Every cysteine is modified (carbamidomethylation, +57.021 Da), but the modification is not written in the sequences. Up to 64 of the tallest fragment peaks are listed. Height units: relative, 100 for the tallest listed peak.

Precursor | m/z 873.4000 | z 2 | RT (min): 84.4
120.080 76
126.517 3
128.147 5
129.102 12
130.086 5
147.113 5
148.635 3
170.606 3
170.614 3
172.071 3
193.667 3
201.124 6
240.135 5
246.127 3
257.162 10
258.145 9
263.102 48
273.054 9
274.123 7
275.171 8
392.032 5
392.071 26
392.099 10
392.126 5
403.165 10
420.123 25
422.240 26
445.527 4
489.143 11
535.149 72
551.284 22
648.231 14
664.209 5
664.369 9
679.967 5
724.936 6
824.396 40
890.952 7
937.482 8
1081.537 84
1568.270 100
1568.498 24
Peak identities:
* 147.11 = y1+ +K
* 275.17 = y2+ +Q
* 422.24 = y3+ +F
* 551.28 = y4+ +E
* 664.37 = y5+ +I
* 824.40 = y6+ +C
* 937.48 = y7+ +I
* 1081.54 = y9+ +GS
* 129.10 = y1-H2O+
* 130.09 = y1-NH3+
* 257.16 = y2-H2O+
* 258.15 = y2-NH3+
* 403.17 = int. CIE
* 120.08 = F immonium
Best match: CEFDLGSICIEFQK
Estimated probability: 99%
Other candidates: none
Chemical formula: C76H116N18O25S2
Theoretical neutral mass: 1744.7800 Da
Error: +3.1 ppm
Intensity explained: 44%
Backbone bonds with an ion: 8 of 13
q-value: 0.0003
Protein: Annexin (A0A3Q0KHN3)
Protein positions: 310-323
Organism: Schistosoma mansoni

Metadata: Sample organism: Schistosoma mansoni. The sample: material: esophageal fragment; time: adult, 45 days after mouse infection. Digestion was done with trypsin.